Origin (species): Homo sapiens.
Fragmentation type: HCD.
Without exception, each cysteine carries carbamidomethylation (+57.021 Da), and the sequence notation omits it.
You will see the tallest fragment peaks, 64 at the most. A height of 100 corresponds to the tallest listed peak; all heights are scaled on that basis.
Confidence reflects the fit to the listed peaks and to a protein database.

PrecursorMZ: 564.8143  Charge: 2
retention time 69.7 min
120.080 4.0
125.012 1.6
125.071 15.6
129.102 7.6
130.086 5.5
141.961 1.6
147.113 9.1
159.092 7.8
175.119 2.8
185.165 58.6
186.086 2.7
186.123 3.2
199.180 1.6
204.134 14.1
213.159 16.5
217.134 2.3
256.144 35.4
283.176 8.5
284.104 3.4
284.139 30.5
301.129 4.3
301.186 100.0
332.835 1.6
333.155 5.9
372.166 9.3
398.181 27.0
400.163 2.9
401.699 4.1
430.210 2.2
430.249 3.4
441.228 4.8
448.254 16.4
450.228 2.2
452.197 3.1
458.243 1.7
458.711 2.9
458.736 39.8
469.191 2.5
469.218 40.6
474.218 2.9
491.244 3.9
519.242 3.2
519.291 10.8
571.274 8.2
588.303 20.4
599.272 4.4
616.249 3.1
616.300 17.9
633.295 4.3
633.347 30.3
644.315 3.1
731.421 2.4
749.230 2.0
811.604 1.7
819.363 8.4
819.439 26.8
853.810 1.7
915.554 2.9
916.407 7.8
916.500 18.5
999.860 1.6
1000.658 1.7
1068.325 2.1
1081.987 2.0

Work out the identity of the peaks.
m/z 120.080: imm F
m/z 129.102: y1-H2O
m/z 130.086: y1-NH3
m/z 147.113: y1
m/z 159.092: imm W
m/z 185.165: a2
m/z 186.086: NA internal
m/z 186.123: y2-H2O
m/z 204.134: y2
m/z 213.159: b2
m/z 256.144: PW-CO internal
m/z 283.176: y3-H2O
m/z 284.139: PW internal
m/z 301.129: WN internal
m/z 301.186: y3
m/z 333.155: NAF internal
m/z 372.166: WNA internal
m/z 398.181: PWN internal
m/z 401.699: y7-NH3^2
m/z 430.210: NAFP internal
m/z 448.254: y4
m/z 450.228: y8-NH3^2
m/z 458.736: y8^2
m/z 469.218: PWNA internal
m/z 519.291: y5

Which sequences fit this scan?
VLPWNAFPGK, 0.99

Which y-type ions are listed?
y1, y2, y3, y4, y5 and y8.

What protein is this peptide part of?
Myelin proteolipid protein (PLP1, P60201), residues 209 to 218.

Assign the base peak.
m/z 301.186, ion y3, the last 3 residues (PGK), charge 1+.